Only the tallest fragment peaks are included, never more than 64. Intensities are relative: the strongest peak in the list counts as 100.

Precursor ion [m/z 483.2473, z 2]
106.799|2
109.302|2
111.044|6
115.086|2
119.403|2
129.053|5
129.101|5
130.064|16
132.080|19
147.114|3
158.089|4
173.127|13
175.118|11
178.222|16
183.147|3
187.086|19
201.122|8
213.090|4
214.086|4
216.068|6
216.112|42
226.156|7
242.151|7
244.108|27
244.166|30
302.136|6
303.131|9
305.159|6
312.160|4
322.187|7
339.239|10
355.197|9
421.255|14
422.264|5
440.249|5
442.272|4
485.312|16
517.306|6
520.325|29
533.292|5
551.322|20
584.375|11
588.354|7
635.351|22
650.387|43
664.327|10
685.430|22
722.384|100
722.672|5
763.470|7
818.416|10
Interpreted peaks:
- y6, 722.384
- a2, 216.112
- y4, 520.325
- b2, 244.108
- y5, 635.351
- y3, 421.255
- y1, 175.118
- y2, 322.187
- int(SDV), 302.136
- y2-NH3, 305.159
Putative IDs:
1) GWSDVVFR (confidence 0.99)
Formula: C45H64N12O12 | Theoretical neutral mass: 964.4767 Da | Precursor mass error: +3.5 ppm | Explained intensity: 40% | Bond coverage: 6 of 7 | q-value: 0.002 | Source protein: Uncharacterized protein (I4F81_012801, A0ACC3CK76) | Measured neutral mass: 964.480 Da

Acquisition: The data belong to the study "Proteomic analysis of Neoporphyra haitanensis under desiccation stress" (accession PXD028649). Species: Pyropia haitanensis. Conditions of this sample: material: thalli; treatment: hydrated (control). Enzymatic digestion was performed using trypsin. The measurements used Orbitrap Fusion Lumos as the mass spectrometer and HCD for fragmentation.